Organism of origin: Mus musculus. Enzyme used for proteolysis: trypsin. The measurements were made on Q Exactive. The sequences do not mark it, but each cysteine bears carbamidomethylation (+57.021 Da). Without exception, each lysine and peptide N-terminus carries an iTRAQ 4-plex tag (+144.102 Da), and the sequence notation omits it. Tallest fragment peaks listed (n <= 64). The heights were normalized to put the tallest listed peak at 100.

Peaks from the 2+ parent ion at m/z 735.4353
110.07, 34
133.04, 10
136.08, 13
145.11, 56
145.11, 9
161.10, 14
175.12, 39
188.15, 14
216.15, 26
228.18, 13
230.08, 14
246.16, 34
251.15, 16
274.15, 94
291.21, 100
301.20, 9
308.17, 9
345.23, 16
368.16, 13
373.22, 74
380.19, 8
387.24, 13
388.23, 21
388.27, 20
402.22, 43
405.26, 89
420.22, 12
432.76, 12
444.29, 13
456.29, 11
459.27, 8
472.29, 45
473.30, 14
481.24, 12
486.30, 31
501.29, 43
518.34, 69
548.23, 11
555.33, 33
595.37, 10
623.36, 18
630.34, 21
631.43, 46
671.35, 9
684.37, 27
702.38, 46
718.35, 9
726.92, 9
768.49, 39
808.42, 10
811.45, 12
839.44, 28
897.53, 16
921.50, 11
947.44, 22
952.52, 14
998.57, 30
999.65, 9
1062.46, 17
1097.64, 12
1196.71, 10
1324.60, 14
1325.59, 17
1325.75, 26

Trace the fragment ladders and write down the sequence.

With a charge of 2+, the precursor at m/z 735.4353 amounts to 1468.856 Da as a neutral molecule.

With water plus a proton (19.018) as the starting point, the y ladder from the C-terminus reads:
y1 291.21: +272.19 = K(+144.10)
y2 405.26: +114.05 = N
y3 518.34: +113.08 = L/I
y4 631.43: +113.09 = L/I
y5 768.49: +137.06 = H
y6 897.53: +129.04 = E
y7 998.57: +101.04 = T
y8 1097.64: +99.07 = V
y9 1196.71: +99.07 = V
From the final y ion to the whole peptide (MH+): 273.15 = E with the terminal +144.10

b series, read from the N-terminus, starting from a proton (1.007):
b1 274.15: +273.14 = E with the terminal +144.10
b2 373.22: +99.07 = V
b3 472.29: +99.07 = V
b5 702.38: +230.09 = a mass that would fit E + T, or M + V
b6 839.44: +137.06 = H
b7 952.52: +113.08 = L/I
What remains between the final b ion and the whole peptide (MH+, less water)? 499.33 = an unassigned stretch

The sequence assigned to this spectrum is EVVTEHLINK, and its computed mass is 1468.849 Da. Note that the steps do not separate L from I.

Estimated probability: 0.90
Ion assignments: y1 = 291.21; y2 = 405.26; y3 = 518.34; y4 = 631.43; y5 = 768.49; y6 = 897.53; y7 = 998.57; y8 = 1097.64; y9 = 1196.71; b1 = 274.15; b2 = 373.22; b3 = 472.29; b5 = 702.38; b6 = 839.44; b6²⁺ = 420.22; b7 = 952.52; y2-NH3 = 388.23; b4-H2O = 555.33; b5-H2O = 684.37; a1 = 246.16; a2 = 345.23; a3 = 444.29; a6 = 811.45; precursor-NH3²⁺ = 726.92; internal-HL = 251.15; internal-TEH = 368.16; internal-EHL = 380.19; internal-TEHL = 481.24; immonium H = 110.07; intact tag = 145.11